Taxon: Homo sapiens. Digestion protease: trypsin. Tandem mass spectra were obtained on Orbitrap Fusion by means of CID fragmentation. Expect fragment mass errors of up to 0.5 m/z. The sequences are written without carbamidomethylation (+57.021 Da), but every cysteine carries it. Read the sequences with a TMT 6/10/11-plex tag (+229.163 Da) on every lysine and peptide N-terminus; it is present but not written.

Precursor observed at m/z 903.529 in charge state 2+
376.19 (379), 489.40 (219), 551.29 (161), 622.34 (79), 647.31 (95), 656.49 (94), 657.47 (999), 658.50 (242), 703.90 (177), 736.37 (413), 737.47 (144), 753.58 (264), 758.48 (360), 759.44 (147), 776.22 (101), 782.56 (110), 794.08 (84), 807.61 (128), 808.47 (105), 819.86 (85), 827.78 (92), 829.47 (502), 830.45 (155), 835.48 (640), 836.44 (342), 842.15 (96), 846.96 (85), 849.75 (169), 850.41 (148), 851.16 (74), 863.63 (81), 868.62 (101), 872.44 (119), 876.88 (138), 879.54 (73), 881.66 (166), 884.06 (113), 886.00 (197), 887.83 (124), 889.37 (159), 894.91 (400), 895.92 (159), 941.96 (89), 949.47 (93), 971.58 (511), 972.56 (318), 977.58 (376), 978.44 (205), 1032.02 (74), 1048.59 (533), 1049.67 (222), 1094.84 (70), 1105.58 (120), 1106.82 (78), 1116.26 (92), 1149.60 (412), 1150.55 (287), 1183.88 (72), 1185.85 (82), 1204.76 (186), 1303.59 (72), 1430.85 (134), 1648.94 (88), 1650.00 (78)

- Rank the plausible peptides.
    SSFANVAAATPAIK	confident

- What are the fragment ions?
  a2 or y1	376.19
y2	489.40
b3	551.29
b4	622.34
y4	657.47
y4 13C	658.50
b5	736.37
b5 13C	737.47
y5	758.48
y5 13C	759.44
y6	829.47
y6 13C	830.45
b6	835.48
b6 13C	836.44
b7-NH3	889.37
precursor-H2O 2+	894.91
y8	971.58
y8 13C	972.56
b8	977.58
b8 13C	978.44
b9	1048.59
b9 13C	1049.67
b10	1149.60
b10 13C	1150.55
b13	1430.85

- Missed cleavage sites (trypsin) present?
  None present.